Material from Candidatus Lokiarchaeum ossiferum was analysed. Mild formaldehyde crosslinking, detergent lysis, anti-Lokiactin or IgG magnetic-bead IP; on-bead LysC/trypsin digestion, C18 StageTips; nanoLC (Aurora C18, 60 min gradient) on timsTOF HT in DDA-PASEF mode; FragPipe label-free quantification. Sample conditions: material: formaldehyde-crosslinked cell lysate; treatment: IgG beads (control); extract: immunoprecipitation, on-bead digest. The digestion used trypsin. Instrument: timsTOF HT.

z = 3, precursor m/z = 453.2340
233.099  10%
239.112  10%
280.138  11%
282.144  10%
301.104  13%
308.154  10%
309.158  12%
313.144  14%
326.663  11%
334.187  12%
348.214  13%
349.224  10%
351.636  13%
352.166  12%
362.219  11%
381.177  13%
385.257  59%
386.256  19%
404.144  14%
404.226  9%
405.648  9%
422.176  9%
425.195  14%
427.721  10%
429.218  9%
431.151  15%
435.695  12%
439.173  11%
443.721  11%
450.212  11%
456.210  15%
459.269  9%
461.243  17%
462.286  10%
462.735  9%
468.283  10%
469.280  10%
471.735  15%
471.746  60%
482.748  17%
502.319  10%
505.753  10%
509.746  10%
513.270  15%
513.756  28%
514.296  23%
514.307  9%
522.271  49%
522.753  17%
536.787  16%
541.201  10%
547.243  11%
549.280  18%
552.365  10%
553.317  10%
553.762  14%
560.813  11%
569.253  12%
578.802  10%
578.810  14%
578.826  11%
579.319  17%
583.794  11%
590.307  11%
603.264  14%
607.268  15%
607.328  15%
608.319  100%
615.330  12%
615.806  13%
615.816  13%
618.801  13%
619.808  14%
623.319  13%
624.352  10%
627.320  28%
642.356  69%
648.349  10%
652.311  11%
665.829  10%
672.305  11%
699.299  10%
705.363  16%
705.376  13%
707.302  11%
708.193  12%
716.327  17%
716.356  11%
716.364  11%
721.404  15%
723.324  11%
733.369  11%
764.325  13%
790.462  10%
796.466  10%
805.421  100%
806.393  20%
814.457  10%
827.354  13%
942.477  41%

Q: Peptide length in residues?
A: Number of residues: 11.

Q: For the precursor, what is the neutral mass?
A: In daltons, 1356.680, from (m/z − 1.00728) × 3.

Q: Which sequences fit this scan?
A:
  SNLTHYQEPLR | 0.99

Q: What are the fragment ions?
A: 385.26 is y3+ | 462.74 is y7-H2O++ | 471.75 is y7++ | 513.27 is y8-H2O++ | 513.76 is y8-NH3++ | 514.30 is y4+ | 522.27 is y8++ | 578.81 is y9++ | 624.35 is y5-H2O+ | 627.32 is y10-NH3++ | 642.36 is y5+ | 699.30 is b6-NH3+ | 716.33 is b6+ | 805.42 is y6+ | 827.35 is b7-NH3+ | 942.48 is y7+

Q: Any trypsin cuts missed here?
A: None.